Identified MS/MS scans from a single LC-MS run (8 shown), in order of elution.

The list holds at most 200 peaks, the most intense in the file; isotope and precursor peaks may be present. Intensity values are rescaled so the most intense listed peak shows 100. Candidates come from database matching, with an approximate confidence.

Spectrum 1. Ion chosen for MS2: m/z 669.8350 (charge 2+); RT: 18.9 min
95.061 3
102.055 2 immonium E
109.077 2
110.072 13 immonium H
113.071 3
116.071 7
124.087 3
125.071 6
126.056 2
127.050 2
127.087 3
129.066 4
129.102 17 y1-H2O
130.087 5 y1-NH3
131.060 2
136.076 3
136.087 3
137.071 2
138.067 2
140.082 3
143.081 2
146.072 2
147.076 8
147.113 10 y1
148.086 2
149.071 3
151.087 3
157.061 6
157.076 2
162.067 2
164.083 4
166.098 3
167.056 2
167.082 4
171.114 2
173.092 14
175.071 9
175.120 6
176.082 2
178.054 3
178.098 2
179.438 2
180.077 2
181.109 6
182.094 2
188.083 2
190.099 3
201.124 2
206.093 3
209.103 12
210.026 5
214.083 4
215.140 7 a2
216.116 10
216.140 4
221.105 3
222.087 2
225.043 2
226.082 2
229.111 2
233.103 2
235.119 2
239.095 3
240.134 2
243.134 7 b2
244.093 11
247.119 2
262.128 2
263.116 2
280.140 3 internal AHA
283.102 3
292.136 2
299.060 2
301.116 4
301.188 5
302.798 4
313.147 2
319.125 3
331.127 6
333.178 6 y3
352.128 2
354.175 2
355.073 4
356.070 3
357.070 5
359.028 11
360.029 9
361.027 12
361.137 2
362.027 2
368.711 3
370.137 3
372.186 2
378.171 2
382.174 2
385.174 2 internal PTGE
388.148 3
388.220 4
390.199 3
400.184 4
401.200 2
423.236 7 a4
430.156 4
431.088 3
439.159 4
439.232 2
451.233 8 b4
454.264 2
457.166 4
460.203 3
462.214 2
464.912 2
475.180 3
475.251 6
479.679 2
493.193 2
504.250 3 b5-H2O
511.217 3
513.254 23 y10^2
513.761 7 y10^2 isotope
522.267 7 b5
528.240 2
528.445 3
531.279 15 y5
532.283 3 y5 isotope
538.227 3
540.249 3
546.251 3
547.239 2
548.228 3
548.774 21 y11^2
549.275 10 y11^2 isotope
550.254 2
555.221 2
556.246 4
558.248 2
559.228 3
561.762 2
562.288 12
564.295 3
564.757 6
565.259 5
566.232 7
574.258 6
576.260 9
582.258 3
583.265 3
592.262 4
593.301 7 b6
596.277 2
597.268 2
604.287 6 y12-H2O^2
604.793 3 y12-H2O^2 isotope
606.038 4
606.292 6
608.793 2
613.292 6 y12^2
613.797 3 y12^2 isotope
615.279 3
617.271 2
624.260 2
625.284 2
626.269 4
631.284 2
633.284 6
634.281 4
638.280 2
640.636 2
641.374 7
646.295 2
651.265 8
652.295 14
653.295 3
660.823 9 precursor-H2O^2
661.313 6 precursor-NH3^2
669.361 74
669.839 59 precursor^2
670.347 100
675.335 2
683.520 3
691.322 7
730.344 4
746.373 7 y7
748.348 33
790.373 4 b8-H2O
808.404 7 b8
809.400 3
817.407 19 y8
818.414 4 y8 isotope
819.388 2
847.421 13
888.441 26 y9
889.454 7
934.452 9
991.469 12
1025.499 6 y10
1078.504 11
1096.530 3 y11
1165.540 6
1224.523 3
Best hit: IEAHAASQPTGEK - 99%
Bond coverage: 9 of 12
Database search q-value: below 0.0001
Order not fixed by the main ion series: S7-Q8, P9-T10, G11-E12

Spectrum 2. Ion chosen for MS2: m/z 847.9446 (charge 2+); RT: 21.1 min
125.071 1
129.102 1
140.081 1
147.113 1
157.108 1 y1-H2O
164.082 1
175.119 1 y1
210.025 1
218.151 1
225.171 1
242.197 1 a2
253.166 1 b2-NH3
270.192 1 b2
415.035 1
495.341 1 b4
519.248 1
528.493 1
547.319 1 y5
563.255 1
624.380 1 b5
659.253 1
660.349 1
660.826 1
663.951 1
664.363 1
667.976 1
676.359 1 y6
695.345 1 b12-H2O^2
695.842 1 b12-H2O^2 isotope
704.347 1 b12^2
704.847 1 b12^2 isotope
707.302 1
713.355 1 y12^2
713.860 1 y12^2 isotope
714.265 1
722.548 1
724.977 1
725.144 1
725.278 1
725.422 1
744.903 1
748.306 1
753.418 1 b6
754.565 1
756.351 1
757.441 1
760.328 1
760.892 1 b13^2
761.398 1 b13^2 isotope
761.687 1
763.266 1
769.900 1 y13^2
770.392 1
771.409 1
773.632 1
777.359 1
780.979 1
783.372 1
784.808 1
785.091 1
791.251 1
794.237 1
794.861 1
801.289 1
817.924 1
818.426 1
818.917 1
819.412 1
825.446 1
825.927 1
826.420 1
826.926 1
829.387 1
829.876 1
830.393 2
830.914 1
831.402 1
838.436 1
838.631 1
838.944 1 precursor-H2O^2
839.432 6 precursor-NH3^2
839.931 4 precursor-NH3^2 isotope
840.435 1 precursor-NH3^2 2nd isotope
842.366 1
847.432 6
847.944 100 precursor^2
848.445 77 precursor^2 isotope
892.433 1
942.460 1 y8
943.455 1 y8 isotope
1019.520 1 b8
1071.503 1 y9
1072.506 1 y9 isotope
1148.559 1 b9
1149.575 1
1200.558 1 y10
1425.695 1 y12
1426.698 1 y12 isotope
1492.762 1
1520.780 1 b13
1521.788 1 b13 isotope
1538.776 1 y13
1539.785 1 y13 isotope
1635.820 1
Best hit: RLPKEEHEETSAIR - 99%
Bond coverage: 9 of 13
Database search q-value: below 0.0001
Order not fixed by the main ion series: P3-K4, H7-E8, T10-A12

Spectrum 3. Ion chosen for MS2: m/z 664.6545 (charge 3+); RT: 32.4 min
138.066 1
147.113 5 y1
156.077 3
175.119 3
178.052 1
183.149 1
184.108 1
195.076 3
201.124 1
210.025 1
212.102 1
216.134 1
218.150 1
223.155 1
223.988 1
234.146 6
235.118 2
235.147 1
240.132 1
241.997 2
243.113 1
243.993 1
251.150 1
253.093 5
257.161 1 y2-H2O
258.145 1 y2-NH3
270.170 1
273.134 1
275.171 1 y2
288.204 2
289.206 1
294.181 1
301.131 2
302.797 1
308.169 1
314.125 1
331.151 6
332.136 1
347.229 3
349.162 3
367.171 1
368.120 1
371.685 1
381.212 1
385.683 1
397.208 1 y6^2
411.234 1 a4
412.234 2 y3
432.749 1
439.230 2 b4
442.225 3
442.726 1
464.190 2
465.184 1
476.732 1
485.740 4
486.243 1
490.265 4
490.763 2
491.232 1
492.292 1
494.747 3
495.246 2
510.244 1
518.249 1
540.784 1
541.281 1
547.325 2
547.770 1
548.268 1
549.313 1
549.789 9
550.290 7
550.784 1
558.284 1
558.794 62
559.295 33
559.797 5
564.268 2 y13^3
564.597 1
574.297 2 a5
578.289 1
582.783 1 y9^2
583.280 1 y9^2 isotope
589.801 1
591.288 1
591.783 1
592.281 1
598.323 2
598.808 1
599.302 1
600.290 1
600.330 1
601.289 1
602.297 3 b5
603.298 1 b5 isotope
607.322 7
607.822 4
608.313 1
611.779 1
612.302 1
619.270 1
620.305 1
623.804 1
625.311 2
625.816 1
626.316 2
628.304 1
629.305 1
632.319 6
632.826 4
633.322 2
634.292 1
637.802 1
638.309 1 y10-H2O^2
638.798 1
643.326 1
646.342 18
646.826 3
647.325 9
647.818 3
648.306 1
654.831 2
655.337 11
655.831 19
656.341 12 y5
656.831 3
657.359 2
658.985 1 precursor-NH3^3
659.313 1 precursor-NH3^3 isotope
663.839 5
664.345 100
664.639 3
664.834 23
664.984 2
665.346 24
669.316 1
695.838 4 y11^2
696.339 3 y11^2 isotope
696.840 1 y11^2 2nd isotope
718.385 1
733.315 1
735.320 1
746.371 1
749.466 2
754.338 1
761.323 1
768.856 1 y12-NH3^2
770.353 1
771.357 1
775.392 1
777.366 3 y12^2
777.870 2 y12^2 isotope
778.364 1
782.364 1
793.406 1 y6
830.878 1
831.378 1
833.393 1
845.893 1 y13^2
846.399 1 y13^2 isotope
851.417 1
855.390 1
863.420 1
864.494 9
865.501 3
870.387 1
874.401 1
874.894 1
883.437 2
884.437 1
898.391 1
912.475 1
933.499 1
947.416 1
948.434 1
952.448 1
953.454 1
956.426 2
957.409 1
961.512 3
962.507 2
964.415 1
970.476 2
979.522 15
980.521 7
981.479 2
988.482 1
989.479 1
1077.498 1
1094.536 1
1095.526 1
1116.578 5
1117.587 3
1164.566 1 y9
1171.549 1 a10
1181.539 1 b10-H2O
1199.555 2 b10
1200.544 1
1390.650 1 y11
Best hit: TSLHYPESFHHPFHQK - 90%
Bond coverage: 9 of 15
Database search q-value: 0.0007
Order not fixed by the main ion series: T1-L3, P6-E7, S8-H10, P12-F13

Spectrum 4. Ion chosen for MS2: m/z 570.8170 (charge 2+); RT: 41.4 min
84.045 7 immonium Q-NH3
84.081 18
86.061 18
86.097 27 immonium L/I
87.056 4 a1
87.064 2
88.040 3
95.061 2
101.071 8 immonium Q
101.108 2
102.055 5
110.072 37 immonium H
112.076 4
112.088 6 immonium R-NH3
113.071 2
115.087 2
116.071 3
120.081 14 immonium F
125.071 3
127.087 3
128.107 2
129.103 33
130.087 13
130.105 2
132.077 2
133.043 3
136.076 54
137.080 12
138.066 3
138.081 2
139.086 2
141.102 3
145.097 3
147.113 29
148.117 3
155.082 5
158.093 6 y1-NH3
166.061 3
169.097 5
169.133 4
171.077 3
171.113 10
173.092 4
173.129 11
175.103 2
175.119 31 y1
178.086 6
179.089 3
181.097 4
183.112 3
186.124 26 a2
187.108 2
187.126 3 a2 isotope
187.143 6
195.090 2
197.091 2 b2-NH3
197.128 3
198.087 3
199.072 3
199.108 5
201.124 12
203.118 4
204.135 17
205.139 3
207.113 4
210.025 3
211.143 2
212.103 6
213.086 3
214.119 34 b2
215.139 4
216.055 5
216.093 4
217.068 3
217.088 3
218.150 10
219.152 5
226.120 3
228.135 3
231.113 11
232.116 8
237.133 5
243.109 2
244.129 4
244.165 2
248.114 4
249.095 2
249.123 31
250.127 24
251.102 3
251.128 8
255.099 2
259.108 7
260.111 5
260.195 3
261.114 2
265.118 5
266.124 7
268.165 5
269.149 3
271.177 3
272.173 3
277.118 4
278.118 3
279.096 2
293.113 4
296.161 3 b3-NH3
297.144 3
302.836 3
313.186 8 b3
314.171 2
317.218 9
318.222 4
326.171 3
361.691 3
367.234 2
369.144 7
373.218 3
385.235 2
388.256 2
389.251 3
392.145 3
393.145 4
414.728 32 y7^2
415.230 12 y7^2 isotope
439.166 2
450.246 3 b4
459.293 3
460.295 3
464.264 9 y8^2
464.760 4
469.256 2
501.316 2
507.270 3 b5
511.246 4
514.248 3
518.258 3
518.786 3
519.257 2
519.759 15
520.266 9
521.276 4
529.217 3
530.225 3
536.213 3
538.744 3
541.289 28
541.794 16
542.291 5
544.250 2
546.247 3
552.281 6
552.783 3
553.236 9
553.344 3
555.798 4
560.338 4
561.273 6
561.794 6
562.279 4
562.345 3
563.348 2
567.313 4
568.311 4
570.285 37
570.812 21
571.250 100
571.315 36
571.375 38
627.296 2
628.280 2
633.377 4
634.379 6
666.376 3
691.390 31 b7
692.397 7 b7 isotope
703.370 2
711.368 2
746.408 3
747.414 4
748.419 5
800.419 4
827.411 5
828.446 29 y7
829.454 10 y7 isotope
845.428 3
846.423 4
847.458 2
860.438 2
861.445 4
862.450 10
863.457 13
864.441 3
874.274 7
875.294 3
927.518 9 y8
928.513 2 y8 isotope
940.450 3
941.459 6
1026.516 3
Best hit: NVVHGLAQFR - 99%
Bond coverage: 6 of 9
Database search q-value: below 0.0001
Order not fixed by the main ion series: N1-V2, L6-A7, Q8-F9

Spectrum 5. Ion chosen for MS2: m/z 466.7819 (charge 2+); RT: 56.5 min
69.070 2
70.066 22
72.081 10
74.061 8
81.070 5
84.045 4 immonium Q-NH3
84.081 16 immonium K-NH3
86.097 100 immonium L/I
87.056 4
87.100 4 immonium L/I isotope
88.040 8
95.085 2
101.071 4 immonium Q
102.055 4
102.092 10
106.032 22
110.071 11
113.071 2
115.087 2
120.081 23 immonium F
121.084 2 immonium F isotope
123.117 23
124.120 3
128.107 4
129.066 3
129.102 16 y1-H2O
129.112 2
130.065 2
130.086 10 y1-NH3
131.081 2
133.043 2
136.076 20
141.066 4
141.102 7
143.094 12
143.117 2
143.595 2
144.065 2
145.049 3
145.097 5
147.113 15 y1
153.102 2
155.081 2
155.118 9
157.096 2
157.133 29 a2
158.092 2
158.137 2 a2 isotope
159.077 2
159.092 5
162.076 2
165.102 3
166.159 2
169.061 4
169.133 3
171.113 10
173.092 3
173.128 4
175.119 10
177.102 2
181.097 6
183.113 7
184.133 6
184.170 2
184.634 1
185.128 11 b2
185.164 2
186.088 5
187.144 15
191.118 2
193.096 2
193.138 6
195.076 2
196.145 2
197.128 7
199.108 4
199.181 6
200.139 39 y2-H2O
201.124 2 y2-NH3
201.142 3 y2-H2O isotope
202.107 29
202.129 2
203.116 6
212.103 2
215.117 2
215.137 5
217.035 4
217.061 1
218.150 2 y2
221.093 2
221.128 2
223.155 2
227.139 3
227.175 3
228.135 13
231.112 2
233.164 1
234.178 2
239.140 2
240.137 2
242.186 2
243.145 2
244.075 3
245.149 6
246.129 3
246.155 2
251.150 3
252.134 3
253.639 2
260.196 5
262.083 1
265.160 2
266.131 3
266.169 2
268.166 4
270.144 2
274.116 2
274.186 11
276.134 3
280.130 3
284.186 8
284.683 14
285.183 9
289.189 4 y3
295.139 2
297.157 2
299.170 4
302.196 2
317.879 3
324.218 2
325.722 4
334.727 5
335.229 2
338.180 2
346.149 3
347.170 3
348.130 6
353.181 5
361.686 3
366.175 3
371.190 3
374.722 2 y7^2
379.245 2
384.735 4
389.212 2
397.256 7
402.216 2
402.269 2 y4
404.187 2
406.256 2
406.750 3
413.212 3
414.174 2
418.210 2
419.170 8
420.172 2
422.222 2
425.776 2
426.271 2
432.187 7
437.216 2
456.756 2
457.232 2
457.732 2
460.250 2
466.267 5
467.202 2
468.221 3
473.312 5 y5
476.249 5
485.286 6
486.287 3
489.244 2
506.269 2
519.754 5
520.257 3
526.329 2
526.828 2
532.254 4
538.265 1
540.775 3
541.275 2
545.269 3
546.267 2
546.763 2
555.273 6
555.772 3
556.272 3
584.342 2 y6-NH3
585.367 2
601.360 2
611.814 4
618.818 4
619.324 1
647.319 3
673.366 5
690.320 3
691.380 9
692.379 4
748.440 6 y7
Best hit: AIFQAIAAK - 90%
Bond coverage: 6 of 8
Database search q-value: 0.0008
Order not fixed by the main ion series: A1-I2, F3-Q4

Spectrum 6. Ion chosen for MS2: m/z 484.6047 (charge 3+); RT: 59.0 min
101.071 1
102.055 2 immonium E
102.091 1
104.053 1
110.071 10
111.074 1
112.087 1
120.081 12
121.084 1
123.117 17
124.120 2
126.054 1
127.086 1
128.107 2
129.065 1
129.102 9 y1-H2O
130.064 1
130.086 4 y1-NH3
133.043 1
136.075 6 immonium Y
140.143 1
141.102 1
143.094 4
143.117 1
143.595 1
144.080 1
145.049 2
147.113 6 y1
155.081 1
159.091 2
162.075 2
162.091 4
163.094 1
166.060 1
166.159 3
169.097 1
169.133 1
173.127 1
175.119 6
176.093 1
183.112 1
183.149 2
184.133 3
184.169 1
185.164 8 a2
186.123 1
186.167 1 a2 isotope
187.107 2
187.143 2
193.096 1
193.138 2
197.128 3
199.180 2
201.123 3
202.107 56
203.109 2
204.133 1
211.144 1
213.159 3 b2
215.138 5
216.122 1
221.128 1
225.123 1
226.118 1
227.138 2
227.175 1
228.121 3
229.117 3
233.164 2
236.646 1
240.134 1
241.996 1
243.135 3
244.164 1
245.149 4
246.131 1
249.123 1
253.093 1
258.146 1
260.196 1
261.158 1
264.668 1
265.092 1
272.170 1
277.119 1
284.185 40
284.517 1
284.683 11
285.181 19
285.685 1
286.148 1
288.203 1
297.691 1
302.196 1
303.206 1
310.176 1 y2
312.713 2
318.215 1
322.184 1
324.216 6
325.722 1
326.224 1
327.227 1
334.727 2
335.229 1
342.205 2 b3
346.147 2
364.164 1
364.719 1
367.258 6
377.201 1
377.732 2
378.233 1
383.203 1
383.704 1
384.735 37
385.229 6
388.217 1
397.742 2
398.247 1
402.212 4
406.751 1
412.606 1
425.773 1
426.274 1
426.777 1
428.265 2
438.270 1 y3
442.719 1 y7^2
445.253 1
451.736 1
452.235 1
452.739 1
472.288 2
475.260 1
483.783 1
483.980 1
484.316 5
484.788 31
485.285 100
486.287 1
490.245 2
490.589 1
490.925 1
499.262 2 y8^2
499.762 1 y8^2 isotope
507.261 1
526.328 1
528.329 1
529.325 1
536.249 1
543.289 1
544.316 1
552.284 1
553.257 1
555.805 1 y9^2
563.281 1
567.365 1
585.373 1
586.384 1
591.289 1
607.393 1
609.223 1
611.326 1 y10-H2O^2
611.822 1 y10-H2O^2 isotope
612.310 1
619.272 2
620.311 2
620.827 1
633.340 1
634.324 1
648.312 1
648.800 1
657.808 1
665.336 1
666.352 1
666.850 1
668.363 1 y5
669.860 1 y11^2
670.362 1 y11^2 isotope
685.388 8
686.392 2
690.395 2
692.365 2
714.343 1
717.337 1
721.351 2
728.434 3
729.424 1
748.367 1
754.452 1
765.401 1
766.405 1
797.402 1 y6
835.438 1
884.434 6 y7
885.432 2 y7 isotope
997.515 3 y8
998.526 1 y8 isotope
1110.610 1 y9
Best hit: IVELLSETEKYK - 90%
Bond coverage: 10 of 11
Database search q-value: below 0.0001
Order not fixed by the main ion series: T8-E9

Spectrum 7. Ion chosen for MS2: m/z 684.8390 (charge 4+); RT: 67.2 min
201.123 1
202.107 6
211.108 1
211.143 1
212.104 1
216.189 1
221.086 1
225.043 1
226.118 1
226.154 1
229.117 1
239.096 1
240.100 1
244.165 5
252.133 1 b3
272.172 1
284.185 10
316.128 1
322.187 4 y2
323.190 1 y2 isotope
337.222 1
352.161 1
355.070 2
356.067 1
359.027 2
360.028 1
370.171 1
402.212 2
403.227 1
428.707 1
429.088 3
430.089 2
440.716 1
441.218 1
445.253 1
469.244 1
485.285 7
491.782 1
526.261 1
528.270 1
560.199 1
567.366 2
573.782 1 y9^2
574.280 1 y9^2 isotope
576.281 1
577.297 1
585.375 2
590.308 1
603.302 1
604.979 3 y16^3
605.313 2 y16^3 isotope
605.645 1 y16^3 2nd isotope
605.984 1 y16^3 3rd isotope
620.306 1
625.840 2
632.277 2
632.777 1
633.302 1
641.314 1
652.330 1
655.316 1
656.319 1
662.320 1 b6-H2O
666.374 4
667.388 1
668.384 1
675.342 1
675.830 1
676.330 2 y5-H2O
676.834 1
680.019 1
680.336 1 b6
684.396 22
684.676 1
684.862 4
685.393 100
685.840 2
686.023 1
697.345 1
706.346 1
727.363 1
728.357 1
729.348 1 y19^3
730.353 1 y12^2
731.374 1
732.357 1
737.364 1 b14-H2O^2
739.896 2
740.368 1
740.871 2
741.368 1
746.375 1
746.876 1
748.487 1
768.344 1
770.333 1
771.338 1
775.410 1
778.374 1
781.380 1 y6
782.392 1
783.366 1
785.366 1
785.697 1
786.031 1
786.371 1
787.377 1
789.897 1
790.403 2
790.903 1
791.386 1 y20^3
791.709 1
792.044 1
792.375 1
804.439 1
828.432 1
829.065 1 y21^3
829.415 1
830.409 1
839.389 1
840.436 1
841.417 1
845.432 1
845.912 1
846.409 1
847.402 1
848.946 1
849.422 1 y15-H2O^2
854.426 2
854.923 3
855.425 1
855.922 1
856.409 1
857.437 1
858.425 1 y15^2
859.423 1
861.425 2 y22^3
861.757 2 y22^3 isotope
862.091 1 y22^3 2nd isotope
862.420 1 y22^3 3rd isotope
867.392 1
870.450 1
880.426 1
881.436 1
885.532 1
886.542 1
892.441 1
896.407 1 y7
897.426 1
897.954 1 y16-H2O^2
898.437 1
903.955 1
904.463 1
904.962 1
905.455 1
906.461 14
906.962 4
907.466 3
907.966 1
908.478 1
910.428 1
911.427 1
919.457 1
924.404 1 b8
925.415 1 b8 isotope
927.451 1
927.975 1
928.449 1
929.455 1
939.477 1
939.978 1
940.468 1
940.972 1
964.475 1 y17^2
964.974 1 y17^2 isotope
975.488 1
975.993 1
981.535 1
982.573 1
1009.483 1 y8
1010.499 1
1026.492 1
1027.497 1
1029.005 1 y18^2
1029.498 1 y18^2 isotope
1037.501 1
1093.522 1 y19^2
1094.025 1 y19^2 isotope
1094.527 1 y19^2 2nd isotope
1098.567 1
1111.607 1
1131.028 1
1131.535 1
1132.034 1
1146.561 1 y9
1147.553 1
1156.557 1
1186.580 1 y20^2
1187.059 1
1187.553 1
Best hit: GPPLWEEDPGAKDVVHIDSEKDFR - 99%
Bond coverage: 14 of 23
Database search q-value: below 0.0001
Order not fixed by the main ion series: G1-P2, G10-K12, D13-V15, S19-D22, F23-R24

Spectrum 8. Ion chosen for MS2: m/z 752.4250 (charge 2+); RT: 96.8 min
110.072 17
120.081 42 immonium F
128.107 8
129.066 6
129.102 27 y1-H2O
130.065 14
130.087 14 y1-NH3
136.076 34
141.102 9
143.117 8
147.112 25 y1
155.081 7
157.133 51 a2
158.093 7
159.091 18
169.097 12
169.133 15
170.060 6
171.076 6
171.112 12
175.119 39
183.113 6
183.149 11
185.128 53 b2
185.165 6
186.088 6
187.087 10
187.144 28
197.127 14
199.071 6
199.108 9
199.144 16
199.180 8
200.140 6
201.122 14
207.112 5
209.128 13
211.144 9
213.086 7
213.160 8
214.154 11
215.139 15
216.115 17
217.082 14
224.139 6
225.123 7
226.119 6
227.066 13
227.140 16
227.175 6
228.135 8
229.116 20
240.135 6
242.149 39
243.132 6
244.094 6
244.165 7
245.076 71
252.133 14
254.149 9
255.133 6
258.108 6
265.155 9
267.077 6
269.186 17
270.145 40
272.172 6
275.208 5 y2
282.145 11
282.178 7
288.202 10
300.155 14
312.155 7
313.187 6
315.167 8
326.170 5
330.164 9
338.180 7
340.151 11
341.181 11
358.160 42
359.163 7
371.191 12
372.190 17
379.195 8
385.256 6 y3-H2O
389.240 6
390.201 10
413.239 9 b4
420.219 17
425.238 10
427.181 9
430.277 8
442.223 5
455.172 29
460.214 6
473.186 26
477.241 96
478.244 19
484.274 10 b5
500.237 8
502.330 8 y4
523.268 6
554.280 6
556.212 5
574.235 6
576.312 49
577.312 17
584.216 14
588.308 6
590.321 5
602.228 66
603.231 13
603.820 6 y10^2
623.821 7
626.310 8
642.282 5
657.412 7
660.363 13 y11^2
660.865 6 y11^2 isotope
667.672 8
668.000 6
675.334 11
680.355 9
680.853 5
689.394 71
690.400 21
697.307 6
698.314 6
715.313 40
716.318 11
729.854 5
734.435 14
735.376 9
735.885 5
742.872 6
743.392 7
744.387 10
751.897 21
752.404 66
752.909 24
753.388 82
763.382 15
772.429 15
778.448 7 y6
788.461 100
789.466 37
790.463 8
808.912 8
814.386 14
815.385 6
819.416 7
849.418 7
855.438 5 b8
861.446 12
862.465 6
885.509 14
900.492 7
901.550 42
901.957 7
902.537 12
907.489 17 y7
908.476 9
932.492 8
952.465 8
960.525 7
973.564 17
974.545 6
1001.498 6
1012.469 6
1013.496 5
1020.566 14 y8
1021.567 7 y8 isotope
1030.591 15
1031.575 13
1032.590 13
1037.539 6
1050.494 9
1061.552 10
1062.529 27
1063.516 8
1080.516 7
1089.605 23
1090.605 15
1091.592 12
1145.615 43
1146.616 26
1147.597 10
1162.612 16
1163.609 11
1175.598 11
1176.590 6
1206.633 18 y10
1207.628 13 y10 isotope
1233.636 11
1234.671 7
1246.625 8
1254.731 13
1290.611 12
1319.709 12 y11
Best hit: AIIDAIEEFVQKK - 90%
Bond coverage: 10 of 12
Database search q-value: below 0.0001
Order not fixed by the main ion series: A1-I2, V10-Q11

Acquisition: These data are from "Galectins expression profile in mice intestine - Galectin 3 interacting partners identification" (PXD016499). The sample originates from Mus musculus. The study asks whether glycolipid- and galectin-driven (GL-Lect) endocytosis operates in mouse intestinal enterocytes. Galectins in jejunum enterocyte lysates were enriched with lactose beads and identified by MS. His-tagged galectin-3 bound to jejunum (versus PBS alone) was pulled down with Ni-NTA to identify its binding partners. Conditions of this sample: strain: C57BL/6; material: jejunum enterocytes. Digestion of the proteins employed trypsin. Fragmented by HCD.